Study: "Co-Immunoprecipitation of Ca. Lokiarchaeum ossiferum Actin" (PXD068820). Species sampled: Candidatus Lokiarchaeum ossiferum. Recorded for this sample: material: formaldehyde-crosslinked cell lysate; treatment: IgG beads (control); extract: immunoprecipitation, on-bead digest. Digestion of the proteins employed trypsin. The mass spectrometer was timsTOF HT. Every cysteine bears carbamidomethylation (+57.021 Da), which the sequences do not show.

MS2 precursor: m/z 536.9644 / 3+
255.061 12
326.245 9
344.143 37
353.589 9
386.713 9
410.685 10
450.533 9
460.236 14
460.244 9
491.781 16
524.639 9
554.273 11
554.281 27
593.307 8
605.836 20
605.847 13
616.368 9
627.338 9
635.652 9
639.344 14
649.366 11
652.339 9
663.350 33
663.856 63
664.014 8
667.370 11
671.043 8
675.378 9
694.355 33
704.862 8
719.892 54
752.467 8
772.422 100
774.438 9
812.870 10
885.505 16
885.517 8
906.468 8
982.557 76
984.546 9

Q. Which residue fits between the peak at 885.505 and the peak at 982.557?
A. Between the peaks lies a gap of 97.052, matching proline (P), for which the residue mass is 97.053.

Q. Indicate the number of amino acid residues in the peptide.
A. It contains 15 residues.

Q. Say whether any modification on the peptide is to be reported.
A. No, none to report.

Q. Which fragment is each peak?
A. 460.244 is y_4, 772.422 is y_7, 386.713 is y_7 2+, 885.505 is y_8, 982.557 is y_9, 491.781 is y_9 2+, 605.836 is y_11 2+, 663.350 is y_12 2+, 719.892 is y_13 2+, 627.338 is b_6, 344.143 is int. LDD

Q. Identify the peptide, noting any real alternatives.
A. GILDDLPIPSKPTDK - almost certain

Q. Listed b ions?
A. b6.

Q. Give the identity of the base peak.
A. m/z 772.422 is y_7: the last 7 residues (PSKPTDK), charge 1+.

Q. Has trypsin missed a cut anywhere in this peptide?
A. It has none.